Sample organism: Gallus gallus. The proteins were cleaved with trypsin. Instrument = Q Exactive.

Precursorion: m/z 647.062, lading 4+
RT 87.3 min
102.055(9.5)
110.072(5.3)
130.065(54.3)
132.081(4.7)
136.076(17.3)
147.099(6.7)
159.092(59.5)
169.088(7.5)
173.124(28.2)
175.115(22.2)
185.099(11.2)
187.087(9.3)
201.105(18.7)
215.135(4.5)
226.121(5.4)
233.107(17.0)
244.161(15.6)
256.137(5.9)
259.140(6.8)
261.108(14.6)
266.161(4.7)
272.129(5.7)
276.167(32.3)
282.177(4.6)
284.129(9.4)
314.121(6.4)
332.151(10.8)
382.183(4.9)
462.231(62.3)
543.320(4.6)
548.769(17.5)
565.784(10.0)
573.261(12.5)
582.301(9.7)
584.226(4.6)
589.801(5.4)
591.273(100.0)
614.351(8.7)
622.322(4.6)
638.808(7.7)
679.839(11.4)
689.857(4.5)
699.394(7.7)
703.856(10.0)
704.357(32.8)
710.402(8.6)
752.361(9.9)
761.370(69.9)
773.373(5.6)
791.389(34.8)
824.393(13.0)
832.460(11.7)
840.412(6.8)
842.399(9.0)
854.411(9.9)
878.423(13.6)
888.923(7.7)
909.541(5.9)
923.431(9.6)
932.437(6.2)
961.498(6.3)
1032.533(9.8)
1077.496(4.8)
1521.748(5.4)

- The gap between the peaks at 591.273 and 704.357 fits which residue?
  The observed gap, 113.084, agrees with the residue mass of leucine or isoleucine (L/I), 113.084.

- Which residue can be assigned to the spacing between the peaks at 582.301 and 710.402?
  Measured gap 128.101 versus residue mass 128.095: a match to lysine (K).

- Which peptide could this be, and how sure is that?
  YPALHKPENQDIDWSSIEGETR
Estimated confidence: 0.99

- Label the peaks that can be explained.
  102.06: immonium E; 110.07: immonium H; 136.08: immonium Y; 159.09: immonium W; 259.14: y(2)-NH3; 266.16: int. HK; 276.17: y(2); 462.23: y(4); 573.26: y(5)-H2O; 582.30: b(5); 589.80: b(10)^2+; 591.27: y(5); 703.86: b(12)^2+; 704.36: y(6); 710.40: b(6); 752.36: b(13)-H2O^2+; 761.37: b(13)^2+; 773.37: y(7)-H2O; 791.39: y(7); 854.41: b(14)^2+; 878.42: y(8); 888.92: b(15)-H2O^2+; 932.44: b(16)-H2O^2+; 1032.53: b(9)-H2O

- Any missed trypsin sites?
  The peptide contains none.